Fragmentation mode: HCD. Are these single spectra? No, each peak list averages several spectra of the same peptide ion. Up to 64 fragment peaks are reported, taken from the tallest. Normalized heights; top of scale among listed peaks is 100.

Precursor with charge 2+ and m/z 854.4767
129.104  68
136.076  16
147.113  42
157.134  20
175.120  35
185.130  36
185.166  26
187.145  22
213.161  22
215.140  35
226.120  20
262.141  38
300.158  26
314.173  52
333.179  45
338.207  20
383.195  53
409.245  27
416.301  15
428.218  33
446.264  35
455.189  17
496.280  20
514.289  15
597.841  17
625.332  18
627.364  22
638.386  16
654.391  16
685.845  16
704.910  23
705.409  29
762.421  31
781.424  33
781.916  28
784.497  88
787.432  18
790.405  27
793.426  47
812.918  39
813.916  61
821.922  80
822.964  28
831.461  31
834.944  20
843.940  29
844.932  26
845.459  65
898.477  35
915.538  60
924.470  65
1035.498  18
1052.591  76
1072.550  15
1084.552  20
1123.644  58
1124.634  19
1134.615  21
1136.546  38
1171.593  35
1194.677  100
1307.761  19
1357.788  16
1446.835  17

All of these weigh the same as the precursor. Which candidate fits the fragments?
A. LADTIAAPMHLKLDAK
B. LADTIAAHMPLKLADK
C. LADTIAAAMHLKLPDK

Option B. A count of matched b and y ions gives 16 for A, 22 for B and 15 for C.

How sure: high
Fragment assignments: 129.104 y1-18 | 147.113 y1 | 157.134 a2 | 185.130 b2 | 187.145 TI-28 internal | 215.140 TI internal | 262.141 y2 | 300.158 b3 | 333.179 y3 | 383.195 b4-18 | 446.264 y4 | 496.280 b5-18 | 514.289 b5 | 597.841 y11^2 | 638.386 PLKLAD internal | 654.391 y12^2 | 704.910 y13^2 | 705.409 y13^2 isotope | 762.421 y14^2 | 781.424 b15^2 | 781.916 b15^2 isotope | 784.497 y7 | 793.426 b8 | 915.538 y8 | 924.470 b9 | 1052.591 y9 | 1123.644 y10 | 1124.634 y10 isotope | 1134.615 b11 | 1194.677 y11 | 1307.761 y12 | 1357.788 b13-18 | 1446.835 b14